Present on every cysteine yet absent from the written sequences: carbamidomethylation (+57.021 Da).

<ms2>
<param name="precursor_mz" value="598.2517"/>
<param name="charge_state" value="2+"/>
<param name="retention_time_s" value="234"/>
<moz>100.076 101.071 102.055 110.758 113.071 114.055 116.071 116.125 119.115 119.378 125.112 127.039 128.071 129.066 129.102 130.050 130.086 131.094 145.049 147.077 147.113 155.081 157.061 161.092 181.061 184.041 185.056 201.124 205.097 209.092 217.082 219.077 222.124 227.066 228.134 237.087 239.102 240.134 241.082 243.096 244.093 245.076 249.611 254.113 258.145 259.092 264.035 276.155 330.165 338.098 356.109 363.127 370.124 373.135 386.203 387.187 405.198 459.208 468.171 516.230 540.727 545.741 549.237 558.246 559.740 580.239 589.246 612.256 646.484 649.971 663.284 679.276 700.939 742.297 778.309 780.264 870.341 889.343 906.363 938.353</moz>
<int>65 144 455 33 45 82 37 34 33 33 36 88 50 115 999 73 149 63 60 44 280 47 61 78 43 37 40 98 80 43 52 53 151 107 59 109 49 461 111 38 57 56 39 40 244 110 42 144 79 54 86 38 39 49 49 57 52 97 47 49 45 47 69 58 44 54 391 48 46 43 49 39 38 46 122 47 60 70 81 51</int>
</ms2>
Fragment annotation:
147.113	y1+ +K
276.155	y2+ +E
938.353	y8+
258.145	b2+ +KE
387.187	b3+ +E
589.246	b5+ +DS
129.102	y1-H2O+
130.086	y1-NH3+
240.134	b2-H2O+
102.055	immonium E
Likeliest peptide: KEEDSSEDEK
Match probability: 98%
Modified residues: none
Chemical formula: C46H74N12O25
Matched intensity: 43%
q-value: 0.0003

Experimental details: Enzyme: trypsin. The instrument was Q Exactive.